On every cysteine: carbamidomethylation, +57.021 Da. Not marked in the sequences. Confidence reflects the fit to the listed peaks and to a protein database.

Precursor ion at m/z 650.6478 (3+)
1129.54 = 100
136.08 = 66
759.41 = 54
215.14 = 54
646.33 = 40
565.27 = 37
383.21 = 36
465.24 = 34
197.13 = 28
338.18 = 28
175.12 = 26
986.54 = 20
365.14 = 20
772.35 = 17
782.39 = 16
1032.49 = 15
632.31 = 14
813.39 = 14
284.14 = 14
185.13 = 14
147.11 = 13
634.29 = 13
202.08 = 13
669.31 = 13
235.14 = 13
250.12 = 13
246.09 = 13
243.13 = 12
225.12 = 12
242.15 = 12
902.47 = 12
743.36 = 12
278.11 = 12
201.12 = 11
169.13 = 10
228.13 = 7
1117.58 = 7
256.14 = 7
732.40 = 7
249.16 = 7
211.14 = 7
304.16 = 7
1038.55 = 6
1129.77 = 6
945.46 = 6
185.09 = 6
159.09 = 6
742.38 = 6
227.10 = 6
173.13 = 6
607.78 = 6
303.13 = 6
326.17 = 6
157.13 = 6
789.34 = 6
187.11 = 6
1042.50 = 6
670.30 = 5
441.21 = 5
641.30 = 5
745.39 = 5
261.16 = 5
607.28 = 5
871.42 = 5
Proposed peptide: ELTSNYIPSYLNNHER
Confidence: 99%
PTMs: none; Molecular formula: C85H128N24O29; Calculated monoisotopic mass: 1948.9279 Da; Intensity explained: 39%; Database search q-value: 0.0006
Peak labels: 136.08 [Imm-Y], 175.12 [y1], 215.14 [a2], 225.12 [b2-H2O], 243.13 [b2], 303.13 [int TSN], 304.16 [y2], 326.17 [b3-H2O], 365.14 [int SNY], 565.27 [y9++], 669.31 [y5], 782.39 [y6], 945.46 [y7], 1032.49 [y8], 1129.54 [y9]

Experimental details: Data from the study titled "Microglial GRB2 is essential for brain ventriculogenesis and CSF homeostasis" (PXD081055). Source species: Mus musculus. Whole brain lysed in RIPA, reduced, alkylated, chloroform/methanol precipitated, LysC/trypsin digested, C18 desalted; nanoLC (nanoACQUITY C18, 180 min gradient) on Q Exactive Plus, data-dependent top-20 HCD, label-free quantification. Sample details: material: whole brain; genotype: microglia-specific Grb2 knockout (Cx3cr1-Cre Grb2 fl/fl); health: hydrocephalus. The proteins underwent trypsin digestion. Acquisition: HCD on Q Exactive Plus.